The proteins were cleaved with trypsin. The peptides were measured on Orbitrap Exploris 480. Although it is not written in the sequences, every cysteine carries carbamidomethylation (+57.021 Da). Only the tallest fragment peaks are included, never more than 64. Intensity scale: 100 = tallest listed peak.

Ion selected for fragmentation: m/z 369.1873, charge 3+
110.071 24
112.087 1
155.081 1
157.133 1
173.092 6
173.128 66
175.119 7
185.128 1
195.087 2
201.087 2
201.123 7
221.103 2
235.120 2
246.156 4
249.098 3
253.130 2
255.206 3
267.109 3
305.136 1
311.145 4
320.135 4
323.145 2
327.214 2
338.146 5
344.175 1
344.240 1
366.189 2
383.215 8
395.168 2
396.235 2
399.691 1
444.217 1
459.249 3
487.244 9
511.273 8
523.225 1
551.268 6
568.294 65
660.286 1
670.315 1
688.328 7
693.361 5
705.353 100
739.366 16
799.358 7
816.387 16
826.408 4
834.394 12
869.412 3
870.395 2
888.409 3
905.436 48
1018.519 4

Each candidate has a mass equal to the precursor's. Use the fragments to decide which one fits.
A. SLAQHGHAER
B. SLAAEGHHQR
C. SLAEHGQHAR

C = SLAEHGQHAR.

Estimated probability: 99%
Fragment ions: 175.119 y1 +R, 246.156 y2 +A, 383.215 y3 +H, 511.273 y4 +Q, 568.294 y5 +G, 705.353 y6 +H, 834.394 y7 +E, 905.436 y8 +A, 1018.519 y9 +L, 201.123 b2 +SL, 366.189 y3-NH3, 551.268 y5-NH3, 688.328 y6-NH3, 816.387 y7-H2O, 888.409 y8-NH3, 444.217 y8-H2O 2+, 173.128 a2, 157.133 internal LA-CO, 173.092 internal AE-CO, 185.128 internal LA, 195.087 internal HG, 201.087 internal AE, 249.098 internal EH-H2O, 267.109 internal EH, 320.135 internal AEH-H2O, 323.145 internal HGQ, 338.146 internal AEH, 395.168 internal AEHG, 110.071 imm H, 112.087 imm R-NH3